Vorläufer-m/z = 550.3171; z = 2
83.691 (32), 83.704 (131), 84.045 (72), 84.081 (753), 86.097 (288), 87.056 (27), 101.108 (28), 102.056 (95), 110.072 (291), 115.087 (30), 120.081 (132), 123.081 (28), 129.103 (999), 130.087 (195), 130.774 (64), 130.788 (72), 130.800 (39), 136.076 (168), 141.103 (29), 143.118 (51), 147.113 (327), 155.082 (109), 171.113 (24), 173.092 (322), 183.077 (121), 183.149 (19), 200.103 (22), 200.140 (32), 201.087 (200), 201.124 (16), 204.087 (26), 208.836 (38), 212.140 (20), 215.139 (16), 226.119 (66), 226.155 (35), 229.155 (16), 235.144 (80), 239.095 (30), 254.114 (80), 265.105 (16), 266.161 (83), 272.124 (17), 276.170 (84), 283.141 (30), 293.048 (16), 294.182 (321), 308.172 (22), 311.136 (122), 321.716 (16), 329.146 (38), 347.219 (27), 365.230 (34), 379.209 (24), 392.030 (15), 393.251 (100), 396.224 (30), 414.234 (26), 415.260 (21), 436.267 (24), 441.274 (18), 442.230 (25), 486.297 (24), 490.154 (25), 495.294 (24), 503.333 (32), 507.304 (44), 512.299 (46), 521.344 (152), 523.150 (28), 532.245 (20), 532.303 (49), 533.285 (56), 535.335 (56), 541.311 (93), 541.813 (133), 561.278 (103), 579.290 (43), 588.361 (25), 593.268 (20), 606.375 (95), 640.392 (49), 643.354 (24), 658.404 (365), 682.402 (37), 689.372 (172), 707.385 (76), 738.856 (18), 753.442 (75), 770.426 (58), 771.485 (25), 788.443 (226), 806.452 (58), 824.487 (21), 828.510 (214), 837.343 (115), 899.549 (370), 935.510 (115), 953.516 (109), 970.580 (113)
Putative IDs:
1. EAAGLHKVFK: 0.99
Mods: none
Chemical formula: C51H82N14O13
Cleavages seen: 9 of 9
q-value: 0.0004
Order not fixed by the main ion series: none
Fragment ions: 129.10 -> y1-18 | 84.08 -> immonium K-17 | 899.55 -> y8 | 658.40 -> y5 | 147.11 -> y1 | 173.09 -> a2 | 294.18 -> y2 | 110.07 -> immonium H | 86.10 -> immonium L/I | 788.44 -> b8-18 | 828.51 -> y7 | 201.09 -> b2 | 130.09 -> y1-17 | 689.37 -> b7-18 | 521.34 -> y4 | 120.08 -> immonium F | 311.14 -> b4-18 | 183.08 -> b2-18 | 935.51 -> b9-18 | 970.58 -> y9 | 953.52 -> b9 | 561.28 -> b6-18 | 393.25 -> y3 | 102.06 -> a1 | 541.31 -> p-18(2+) | 276.17 -> y2-18 | 266.16 -> internal HK | 254.11 -> b3-18 | 707.39 -> b7 | 84.05 -> immonium E-18 | 806.45 -> b8 | 143.12 -> internal GL-28 | 512.30 -> internal HKVF | 579.29 -> b6 | 329.15 -> b4 | 365.23 -> internal HKV | 503.33 -> y4-18 | 101.11 -> immonium K | 414.23 -> a5 | 771.49 -> y6 | 442.23 -> b5 | 379.21 -> internal AGLH | 171.11 -> internal GL | 436.27 -> internal GLHK | 308.17 -> internal GLH | 200.10 -> internal AAG | 272.12 -> b3

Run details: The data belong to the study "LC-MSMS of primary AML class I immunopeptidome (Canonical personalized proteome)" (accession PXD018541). Sample species: Homo sapiens. Experimental condition: material: leukemic blasts; clinical group: acute myeloid leukemia; extract: MHC class I peptides. Peptides analyzed as is, no protease digest. These spectra were measured on Q Exactive HF.